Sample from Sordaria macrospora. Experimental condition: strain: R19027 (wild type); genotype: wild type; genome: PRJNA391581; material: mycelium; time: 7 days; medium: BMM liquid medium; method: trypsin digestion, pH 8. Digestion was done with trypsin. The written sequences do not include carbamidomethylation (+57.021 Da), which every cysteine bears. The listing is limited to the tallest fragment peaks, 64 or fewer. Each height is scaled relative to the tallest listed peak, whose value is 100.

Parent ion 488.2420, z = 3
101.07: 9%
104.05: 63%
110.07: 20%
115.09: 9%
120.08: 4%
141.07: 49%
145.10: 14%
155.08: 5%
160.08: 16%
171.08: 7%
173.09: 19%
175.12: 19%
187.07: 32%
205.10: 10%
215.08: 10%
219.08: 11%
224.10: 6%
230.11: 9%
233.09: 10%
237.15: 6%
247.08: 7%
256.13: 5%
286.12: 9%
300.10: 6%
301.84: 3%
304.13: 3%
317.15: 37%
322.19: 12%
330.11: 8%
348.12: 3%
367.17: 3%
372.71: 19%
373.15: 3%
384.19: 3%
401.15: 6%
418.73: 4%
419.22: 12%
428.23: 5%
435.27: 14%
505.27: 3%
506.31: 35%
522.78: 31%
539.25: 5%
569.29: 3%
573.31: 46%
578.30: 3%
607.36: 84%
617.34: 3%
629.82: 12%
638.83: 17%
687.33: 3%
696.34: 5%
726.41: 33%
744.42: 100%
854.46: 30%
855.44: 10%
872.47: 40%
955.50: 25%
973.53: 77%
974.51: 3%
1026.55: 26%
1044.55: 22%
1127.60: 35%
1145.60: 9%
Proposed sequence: ADMTATQHTALFR
P(correct): 99%
Modified residues: none
Formula: C62H99N19O20S
Precursor mass error: +0.5 ppm
Matched intensity: 84%
Neutral mass: 1461.704 Da
Order not shown by the fragments: none
Peak assignments: 744.42 = y6; 607.36 = y5; 973.53 = y8; 104.05 = imm M; 573.31 = y10(2+); 872.47 = y7; 1127.60 = y10-18; 506.31 = y4; 726.41 = y6-18; 187.07 = b2; 522.78 = y9(2+); 854.46 = y7-18; 1026.55 = y9-18; 955.50 = y8-18; 1044.55 = y9; 110.07 = imm H; 173.09 = internal-TA; 372.71 = y6(2+); 175.12 = y1; 638.83 = y11(2+); 435.27 = y3; 145.10 = internal-TA-28; 629.82 = y11-18(2+); 322.19 = y2; 219.08 = internal-DM-28; 205.10 = internal-MT-28; 233.09 = internal-MT; 855.44 = y7-17; 215.08 = internal-MT-18; 101.07 = imm Q; 230.11 = internal-TQ; 286.12 = internal-MTA-18; 1145.60 = y10; 330.11 = internal-DMT-18; 247.08 = internal-DM; 401.15 = b4-18; 300.10 = b3-18; 696.34 = y12(2+); 155.08 = internal-TA-18; 428.23 = y7-17(2+); 120.08 = imm F; 348.12 = internal-DMT; 304.13 = internal-MTA; 367.17 = internal-TQH; 687.33 = y12-18(2+)